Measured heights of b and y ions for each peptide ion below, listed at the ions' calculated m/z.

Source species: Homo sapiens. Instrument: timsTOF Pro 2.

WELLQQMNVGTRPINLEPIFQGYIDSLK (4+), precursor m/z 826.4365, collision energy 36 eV
347.229[79] y3
429.213[54] b3
462.245[55] y8²⁺
535.779[70] y9²⁺
542.297[47] b4
575.340[42] y5
640.848[100] y11²⁺
738.403[18] y6
795.425[80] y7
923.483[66] y8
947.504[51] b16²⁺
1012.025[54] b17²⁺
1043.498[32] b8
1052.575[49] y18²⁺
1070.552[50] y9
1117.094[62] b19²⁺
1142.566[51] b9
1183.636[27] y10
1280.688[54] y11
1456.737[42] b12

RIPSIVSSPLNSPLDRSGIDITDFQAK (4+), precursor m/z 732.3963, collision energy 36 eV
270.192[20] b2
333.719[25] b6²⁺
377.235[23] b7²⁺
454.277[30] b4
493.277[26] y4
567.361[100] b5
608.304[21] y5
626.356[23] b12²⁺
666.430[16] b6
675.854[30] y12²⁺
709.352[35] y6
733.368[39] y13²⁺
753.462[26] b7
789.910[24] y14²⁺
822.436[29] y7
838.436[34] y15²⁺
840.494[31] b8
881.952[25] y16²⁺
937.463[32] y8
938.974[49] y17²⁺
939.016[27] b18²⁺
995.516[41] y18²⁺
995.558[17] b19²⁺
1044.042[48] y19²⁺
1050.547[2] y9
1050.631[2] b10
1053.071[21] b20²⁺
1087.558[35] y20²⁺
1107.568[11] y10
1109.613[11] b21²⁺
1131.074[23] y21²⁺
1164.674[39] b11

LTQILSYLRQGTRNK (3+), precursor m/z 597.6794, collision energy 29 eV
343.198[26] b3
456.282[35] b4
486.789[11] y8²⁺
568.320[42] y9²⁺
569.366[19] b5
575.326[18] y5
611.836[45] y10²⁺
668.378[100] y11²⁺
703.385[14] y6
724.920[79] y12²⁺
788.950[23] y13²⁺
822.963[37] b14²⁺
839.473[28] y14²⁺